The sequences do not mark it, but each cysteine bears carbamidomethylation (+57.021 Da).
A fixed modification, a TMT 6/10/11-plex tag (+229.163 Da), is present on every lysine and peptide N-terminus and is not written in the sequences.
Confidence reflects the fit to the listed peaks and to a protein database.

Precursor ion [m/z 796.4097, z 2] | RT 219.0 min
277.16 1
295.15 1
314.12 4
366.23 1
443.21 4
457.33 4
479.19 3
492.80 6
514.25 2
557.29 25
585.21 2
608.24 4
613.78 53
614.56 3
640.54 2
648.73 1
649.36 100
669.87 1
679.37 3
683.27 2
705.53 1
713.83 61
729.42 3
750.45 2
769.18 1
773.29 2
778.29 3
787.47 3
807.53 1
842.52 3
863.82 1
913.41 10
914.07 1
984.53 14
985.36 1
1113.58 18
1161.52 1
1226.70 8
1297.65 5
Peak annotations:
295.15: y2
366.23: y3
479.19: y4
608.24: y5
679.37: y6
729.42: b4
842.52: b5
913.41: b6
984.53: b7
1113.58: b8
1226.70: b9
1297.65: b10
787.47: prec-H2O++
985.36: b7 13C
ID: NQEQLAAELAEF (0.99)
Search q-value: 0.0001
Taxon: Rattus norvegicus
Termini: one end was not made by the enzyme

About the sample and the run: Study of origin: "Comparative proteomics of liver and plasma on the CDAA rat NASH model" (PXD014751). This sample is of Rattus norvegicus origin. Peptides were generated by digestion with trypsin. Acquisition: CID on Orbitrap Fusion Lumos. Fragment masses are of low resolution, good to about 0.5 m/z.